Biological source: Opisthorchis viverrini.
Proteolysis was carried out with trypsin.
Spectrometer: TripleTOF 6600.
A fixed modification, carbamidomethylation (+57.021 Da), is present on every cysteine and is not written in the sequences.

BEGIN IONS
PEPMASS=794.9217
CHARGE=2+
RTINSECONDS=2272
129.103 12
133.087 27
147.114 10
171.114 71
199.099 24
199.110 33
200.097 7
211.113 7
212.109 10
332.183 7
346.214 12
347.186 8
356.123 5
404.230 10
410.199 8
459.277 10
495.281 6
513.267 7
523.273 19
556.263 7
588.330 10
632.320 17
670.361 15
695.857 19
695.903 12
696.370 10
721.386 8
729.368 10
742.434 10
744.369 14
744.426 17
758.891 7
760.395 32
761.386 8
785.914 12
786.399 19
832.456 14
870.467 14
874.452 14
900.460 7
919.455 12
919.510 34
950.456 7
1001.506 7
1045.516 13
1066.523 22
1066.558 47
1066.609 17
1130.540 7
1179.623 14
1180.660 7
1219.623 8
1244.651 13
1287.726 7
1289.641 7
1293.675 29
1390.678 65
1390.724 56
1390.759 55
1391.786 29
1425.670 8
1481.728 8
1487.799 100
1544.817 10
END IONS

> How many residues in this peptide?
It contains 14 residues.

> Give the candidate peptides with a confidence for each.
TPPNLFSLMEIAQK (secure)

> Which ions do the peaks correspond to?
1487.799 → y13
171.114 → a2
1390.724 → y12
1066.558 → y9
919.510 → y8
199.110 → b2
1293.675 → y11
786.399 → parent-NH3++
670.361 → b6
832.456 → y7
870.467 → b8
1179.623 → y10
346.214 → y3
129.103 → y1-H2O
785.914 → parent-H2O++
147.114 → y1
588.330 → y5
410.199 → b4
1001.506 → b9
1130.540 → b10

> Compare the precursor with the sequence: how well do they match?
The error is -2.7 ppm, given a calculated m/z of 794.9238.

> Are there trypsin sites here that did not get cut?
No.

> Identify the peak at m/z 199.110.
The peak at m/z 199.110 comes from b2, that is, the first 2 residues (TP), charge 1+.